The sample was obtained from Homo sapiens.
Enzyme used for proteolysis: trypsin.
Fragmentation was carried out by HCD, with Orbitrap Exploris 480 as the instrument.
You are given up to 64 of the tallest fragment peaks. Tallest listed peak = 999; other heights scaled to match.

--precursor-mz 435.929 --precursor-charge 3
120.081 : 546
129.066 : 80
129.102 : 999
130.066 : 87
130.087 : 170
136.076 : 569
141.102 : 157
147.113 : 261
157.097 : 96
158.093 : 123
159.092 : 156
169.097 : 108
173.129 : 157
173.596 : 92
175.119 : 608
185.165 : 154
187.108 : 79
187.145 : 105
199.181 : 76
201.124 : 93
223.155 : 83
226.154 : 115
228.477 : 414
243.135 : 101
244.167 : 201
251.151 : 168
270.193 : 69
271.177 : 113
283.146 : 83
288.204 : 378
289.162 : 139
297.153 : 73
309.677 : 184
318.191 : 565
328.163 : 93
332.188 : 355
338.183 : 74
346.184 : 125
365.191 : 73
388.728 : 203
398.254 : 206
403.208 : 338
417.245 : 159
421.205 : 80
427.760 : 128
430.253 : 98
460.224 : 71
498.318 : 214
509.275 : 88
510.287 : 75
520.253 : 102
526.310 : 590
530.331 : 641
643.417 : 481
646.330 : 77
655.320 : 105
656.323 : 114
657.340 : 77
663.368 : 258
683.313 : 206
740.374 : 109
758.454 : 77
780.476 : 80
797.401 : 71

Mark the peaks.
158.093 (y1-NH3), 175.119 (y1), 270.193 (b2), 271.177 (y2-NH3), 288.204 (y2), 332.188 (b5²⁺), 388.728 (b6²⁺), 398.254 (b3), 417.245 (y3), 430.253 (precursor-NH3³⁺), 498.318 (a4), 510.287 (y8-NH3²⁺), 526.310 (b4), 530.331 (y4), 643.417 (y5), 663.368 (b5), 780.476 (y6)

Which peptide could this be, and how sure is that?
RLQQHLLEIR
Confidence in the match: very strong
Likely co-fragmented peptide: WRFPARPGTTGGGGGGGR [z=4] - 289.162 (y3), 346.184 (y4), 403.208 (y5), 460.224 (y6)